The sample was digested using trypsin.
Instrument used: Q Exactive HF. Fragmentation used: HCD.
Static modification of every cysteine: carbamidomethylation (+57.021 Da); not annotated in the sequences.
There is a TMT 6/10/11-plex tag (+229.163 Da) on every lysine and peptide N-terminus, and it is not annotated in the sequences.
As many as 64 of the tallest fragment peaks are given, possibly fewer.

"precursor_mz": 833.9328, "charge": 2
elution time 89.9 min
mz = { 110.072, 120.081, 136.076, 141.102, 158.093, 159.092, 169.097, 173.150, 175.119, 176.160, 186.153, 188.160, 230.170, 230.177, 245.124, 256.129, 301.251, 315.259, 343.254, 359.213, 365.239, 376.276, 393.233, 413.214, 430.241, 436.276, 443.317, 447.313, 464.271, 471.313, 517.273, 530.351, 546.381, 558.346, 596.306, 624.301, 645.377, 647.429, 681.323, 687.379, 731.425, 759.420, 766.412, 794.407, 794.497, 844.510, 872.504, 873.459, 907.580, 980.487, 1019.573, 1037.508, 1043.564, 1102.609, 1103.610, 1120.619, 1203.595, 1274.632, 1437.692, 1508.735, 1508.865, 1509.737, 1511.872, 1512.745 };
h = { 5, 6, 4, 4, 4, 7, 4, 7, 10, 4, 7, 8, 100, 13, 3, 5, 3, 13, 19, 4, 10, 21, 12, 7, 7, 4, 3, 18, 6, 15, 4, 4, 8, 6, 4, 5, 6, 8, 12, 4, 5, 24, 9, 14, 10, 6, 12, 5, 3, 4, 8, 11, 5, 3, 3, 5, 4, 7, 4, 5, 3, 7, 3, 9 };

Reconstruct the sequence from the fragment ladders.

At charge 2+, a precursor m/z of 833.9328 gives a neutral mass of 1665.851 Da.

y series | from C-terminus | start H2O + H+ (19.018):
y1 175.119: +156.101 = R
y? 430.241: +255.122 = a gap that this step does not resolve
y? 517.273: +87.032 = S
y? 687.379: +170.106 = a gap that may be A + V, or G + L/I (this step gives no order)
y? 873.459: +186.080 = W
y? 1043.564: +170.105 = a gap that may be A + V, or G + L/I (this step gives no order)
y? 1203.595: +160.031 = C(+57.02)
y? 1274.632: +71.037 = A
Subtracting the last y ion from MH+: 392.23 = Y with the terminal +229.16

For the b series, read from the N-terminus and start from a proton (1.007):
b1 393.233: +392.226 = Y with the terminal +229.16
b2 464.271: +71.038 = A
b3 624.301: +160.030 = C(+57.02)
b4 681.323: +57.022 = G
b5 794.407: +113.084 = L/I
b6 980.487: +186.080 = W
b7 1037.508: +57.021 = G

Between the cleavages of b 1037.508 and y 517.273, by the precursor mass: 113.08 = L/I

So far the sequence reads YACGLWGLS{255.122}R, with masses in place of the unread parts. Each L may be isoleucine.

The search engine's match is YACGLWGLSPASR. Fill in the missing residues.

The gap of 255.122 is PAS, calculated 255.122.
The whole peptide comes to 1665.850 Da, against 1665.851 measured.

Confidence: firm, 99%
Peak assignments:
- 136.076: immonium Y
- 158.093: y1-NH3
- 159.092: immonium W
- 175.119: y1
- 230.170: cleaved tag
- 245.124: y2-NH3
- 256.129: int. SPA
- 365.239: a1
- 393.233: b1
- 413.214: y4-NH3
- 430.241: y4
- 436.276: a2
- 464.271: b2
- 517.273: y5
- 596.306: a3
- 624.301: b3
- 681.323: b4
- 687.379: y7
- 766.412: a5
- 794.407: b5
- 873.459: y8
- 980.487: b6
- 1037.508: b7
- 1043.564: y10
- 1203.595: y11
- 1274.632: y12
Likely also present: LQSSNIFTVAK (2+), giving y1 376.276, y2 447.313, b2 471.313, y3 546.381, b3 558.346, b4 645.377, y4 647.429, b5 759.420, y5 794.497, b6 872.504, y6 907.580, b7 1019.573, b8 1120.619